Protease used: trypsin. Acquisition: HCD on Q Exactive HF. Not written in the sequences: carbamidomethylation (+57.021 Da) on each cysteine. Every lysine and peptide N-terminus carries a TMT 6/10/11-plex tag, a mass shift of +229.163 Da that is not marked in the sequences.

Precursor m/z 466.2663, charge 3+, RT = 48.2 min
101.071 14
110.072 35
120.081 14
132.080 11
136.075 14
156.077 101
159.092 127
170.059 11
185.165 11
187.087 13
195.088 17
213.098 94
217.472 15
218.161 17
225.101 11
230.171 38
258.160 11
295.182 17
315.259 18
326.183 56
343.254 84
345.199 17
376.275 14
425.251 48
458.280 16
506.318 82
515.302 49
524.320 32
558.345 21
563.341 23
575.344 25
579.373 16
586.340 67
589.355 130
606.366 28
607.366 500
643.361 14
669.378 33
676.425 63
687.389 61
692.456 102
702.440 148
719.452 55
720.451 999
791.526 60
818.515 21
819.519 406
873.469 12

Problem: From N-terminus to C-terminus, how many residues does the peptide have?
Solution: Length: 11 residues.

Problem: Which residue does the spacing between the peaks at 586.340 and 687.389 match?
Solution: The spacing of 101.049 matches threonine (T), whose residue mass is 101.048.

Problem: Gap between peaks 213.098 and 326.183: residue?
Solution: The residue matching the gap of 113.085 is leucine or isoleucine (L/I), residue mass 113.084.

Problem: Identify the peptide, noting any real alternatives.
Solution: DLGATWVVLGH
Confidence: 0.99

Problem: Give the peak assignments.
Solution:
  110.072 immonium H
  156.077 y(1)
  159.092 immonium W
  195.088 y(2)-H2O
  213.098 y(2)
  230.171 whole tag
  326.183 y(3)
  345.199 b(1)
  425.251 y(4)
  458.280 b(2)
  515.302 b(3)
  524.320 y(5)
  558.345 a(4)
  586.340 b(4)
  669.378 b(5)-H2O
  687.389 b(5)
  873.469 b(6)

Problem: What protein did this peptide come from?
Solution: Triosephosphate isomerase (Tpi1, P48500), residues 86 to 96; it is shared, with other genes numbering 3.

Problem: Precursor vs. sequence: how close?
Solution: The calculated m/z comes out at 466.2644, for an error of +4.1 ppm.

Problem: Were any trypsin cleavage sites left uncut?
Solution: The peptide contains none.